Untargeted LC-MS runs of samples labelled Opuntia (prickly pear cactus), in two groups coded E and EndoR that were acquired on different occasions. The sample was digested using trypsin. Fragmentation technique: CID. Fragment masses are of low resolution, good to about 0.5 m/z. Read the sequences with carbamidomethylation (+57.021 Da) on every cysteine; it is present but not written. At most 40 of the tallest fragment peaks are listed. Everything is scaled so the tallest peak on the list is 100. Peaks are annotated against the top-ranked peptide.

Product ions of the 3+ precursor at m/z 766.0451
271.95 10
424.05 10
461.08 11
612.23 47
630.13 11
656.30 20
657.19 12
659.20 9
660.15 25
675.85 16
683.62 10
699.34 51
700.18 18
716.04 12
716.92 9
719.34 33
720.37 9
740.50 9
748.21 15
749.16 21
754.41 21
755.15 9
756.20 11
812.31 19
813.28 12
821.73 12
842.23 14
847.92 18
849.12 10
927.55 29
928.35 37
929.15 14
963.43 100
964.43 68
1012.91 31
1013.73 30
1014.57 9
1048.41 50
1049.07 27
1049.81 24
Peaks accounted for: 847.92 y14^2+, 928.35 y15^2+ +C, 963.43 y16^2+ +A, 1012.91 y17^2+ +V, 675.85 y17^3+, 1048.41 y18^2+ +A, 699.34 y18^3+ or y6-NH3
Assignment: SLAVACFDLSQFIQYHPSGR (high)
Molecular formula: C103H154N28O30S
Calculated mass: 2295.1106 Da
Error: +1.2 ppm
Bonds covered: 5 of 19
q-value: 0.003